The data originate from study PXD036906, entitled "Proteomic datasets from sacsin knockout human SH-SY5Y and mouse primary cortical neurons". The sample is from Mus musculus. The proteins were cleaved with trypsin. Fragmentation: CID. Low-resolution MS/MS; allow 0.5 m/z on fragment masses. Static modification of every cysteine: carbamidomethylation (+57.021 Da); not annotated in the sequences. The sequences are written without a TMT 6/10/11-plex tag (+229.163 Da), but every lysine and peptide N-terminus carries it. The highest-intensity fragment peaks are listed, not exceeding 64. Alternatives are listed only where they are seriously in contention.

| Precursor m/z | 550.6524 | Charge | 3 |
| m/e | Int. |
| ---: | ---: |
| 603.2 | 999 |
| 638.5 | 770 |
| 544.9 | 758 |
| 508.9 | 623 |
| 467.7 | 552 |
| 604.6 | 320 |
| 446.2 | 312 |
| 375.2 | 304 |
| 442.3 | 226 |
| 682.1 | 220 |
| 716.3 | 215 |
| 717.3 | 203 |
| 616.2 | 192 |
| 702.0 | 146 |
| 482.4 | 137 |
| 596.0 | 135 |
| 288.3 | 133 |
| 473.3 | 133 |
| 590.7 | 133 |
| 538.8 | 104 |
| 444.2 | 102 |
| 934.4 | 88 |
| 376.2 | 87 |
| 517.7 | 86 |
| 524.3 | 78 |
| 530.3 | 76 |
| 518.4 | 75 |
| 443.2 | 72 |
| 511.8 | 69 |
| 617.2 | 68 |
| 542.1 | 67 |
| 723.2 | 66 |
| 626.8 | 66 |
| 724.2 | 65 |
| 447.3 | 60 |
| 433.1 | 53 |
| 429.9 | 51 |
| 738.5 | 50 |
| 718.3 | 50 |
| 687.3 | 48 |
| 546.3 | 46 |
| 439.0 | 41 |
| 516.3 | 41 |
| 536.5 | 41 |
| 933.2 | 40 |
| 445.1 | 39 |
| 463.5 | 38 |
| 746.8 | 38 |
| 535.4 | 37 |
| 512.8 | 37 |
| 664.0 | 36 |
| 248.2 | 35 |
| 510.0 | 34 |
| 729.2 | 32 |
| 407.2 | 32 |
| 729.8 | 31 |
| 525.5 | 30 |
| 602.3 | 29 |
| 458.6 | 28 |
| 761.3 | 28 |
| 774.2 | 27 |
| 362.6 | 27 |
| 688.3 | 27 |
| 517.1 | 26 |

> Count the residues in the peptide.
14 residues long.

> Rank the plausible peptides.
1. LVPSSYSAAVASLR, probability 99%

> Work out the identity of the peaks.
{"288.3": "y2", "375.2": "y3", "376.2": "y3 isotope", "442.3": "b2", "443.2": "b2 isotope", "446.2": "y4", "447.3": "y4 isotope", "473.3": "b7-H2O^2+", "482.4": "b7^2+", "508.9": "b8-H2O^2+", "517.7": "b8^2+", "544.9": "precursor-H2O^3+", "596.0": "y12-H2O^2+", "603.2": "b10^2+", "604.6": "y12^2+", "616.2": "y6", "617.2": "y6 isotope", "638.5": "b11^2+", "682.1": "b12^2+", "687.3": "y7", "688.3": "y7 isotope"}